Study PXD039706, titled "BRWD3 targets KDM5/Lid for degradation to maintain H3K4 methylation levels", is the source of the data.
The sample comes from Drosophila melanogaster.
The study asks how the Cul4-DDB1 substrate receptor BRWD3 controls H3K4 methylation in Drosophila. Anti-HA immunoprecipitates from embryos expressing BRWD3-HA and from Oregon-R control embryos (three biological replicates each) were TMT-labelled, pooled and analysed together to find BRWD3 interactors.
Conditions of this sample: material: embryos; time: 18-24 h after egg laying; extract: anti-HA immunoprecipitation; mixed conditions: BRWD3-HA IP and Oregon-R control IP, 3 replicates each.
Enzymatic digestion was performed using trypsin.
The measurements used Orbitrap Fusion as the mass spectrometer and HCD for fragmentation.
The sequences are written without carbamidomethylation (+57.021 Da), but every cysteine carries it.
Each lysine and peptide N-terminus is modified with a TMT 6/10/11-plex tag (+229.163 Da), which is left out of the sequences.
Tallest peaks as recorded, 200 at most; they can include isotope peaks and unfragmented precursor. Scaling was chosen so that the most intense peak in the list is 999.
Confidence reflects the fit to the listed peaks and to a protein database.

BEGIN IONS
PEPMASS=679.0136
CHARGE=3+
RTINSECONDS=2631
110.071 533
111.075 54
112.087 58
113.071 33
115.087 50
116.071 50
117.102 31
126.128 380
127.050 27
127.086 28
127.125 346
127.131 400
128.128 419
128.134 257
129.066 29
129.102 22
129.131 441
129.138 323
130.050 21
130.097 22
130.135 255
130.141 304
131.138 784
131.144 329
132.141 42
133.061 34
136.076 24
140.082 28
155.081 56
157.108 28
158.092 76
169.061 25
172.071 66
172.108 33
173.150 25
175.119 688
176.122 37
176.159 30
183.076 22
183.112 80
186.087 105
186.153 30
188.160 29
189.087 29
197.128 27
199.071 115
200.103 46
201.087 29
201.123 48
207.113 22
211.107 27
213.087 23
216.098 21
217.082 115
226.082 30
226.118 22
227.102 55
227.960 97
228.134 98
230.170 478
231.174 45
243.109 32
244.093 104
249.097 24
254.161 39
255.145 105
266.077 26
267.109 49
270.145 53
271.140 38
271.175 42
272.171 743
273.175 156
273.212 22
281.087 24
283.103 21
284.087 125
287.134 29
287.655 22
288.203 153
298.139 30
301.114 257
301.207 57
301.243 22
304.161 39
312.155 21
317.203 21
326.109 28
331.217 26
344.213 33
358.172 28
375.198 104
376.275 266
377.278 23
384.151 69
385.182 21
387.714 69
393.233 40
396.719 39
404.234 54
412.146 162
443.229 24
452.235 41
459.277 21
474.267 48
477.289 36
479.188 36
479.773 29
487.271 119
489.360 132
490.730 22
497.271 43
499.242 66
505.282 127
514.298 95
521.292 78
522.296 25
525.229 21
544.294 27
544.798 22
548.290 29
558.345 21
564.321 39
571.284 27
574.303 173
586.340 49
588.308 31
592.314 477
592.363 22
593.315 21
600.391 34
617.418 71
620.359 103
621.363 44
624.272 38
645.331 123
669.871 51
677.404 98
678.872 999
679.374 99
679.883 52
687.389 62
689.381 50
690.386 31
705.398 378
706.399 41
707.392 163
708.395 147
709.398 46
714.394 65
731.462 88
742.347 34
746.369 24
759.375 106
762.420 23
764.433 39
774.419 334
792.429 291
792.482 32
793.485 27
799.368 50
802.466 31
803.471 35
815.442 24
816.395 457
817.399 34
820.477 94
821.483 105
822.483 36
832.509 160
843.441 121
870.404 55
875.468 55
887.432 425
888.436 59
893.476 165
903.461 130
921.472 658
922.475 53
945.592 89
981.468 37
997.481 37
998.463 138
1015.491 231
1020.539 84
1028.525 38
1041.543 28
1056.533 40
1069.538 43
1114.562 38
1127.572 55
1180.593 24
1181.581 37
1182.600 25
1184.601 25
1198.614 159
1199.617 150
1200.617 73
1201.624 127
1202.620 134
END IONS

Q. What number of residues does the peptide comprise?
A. Residue count: 18.

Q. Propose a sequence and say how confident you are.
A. SSTSLSEVQAGNGNVAER
Confidence: 99%

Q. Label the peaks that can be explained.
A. 112.087 is imm R-NH3; 126.128 is reporter ion; 127.125 is reporter ion; 127.131 is reporter ion; 128.128 is reporter ion; 128.134 is reporter ion; 129.066 is internal-AG; 129.131 is reporter ion; 129.138 is reporter ion; 130.135 is reporter ion; 130.141 is reporter ion; 131.138 is reporter ion; 131.144 is reporter ion; 132.141 is reporter ion isotope; 157.108 is y1-H2O; 158.092 is y1-NH3; 172.071 is internal-GN; 172.108 is internal-QA-CO; 175.119 is y1; 176.122 is y1 isotope; 183.076 is internal-AE-H2O; 183.112 is internal-SL-H2O; 189.087 is internal-ST; 199.071 is internal-SE-H2O; 200.103 is internal-QA; 201.087 is internal-AE; 201.123 is internal-SL; 217.082 is internal-SE; 228.134 is internal-VQ; 230.170 is cleaved tag; 231.174 is cleaved tag isotope; 243.109 is internal-AGN; 271.140 is internal-GNV; 287.134 is y2-NH3; 304.161 is y2; 317.203 is b1; 358.172 is y3-NH3; 375.198 is y3; 385.182 is internal-NGNV; 404.234 is b2; 474.267 is y4; 477.289 is a3; 487.271 is b3-H2O; 499.242 is y10-H2O++; 505.282 is b3; 564.321 is a4; 571.284 is y5-NH3; 574.303 is b4-H2O; 588.308 is y5; 592.314 is b4; 593.315 is b4 isotope; 645.331 is y6; 677.404 is a5; 687.389 is b5-H2O; 705.398 is b5; 706.399 is b5 isotope; 742.347 is y7-NH3; 759.375 is y7; 764.433 is a6; 774.419 is b6-H2O; 792.429 is b6; 799.368 is y8-NH3; 816.395 is y8; 817.399 is y8 isotope; 870.404 is y9-NH3; 887.432 is y9; 888.436 is y9 isotope; 893.476 is a7; 903.461 is b7-H2O; 921.472 is b7; 922.475 is b7 isotope; 997.481 is y10-H2O; 998.463 is y10-NH3; 1015.491 is y10; 1020.539 is b8; 1114.562 is y11; 1201.624 is b10-H2O; 1202.620 is b10-NH3

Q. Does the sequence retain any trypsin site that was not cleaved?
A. None were missed.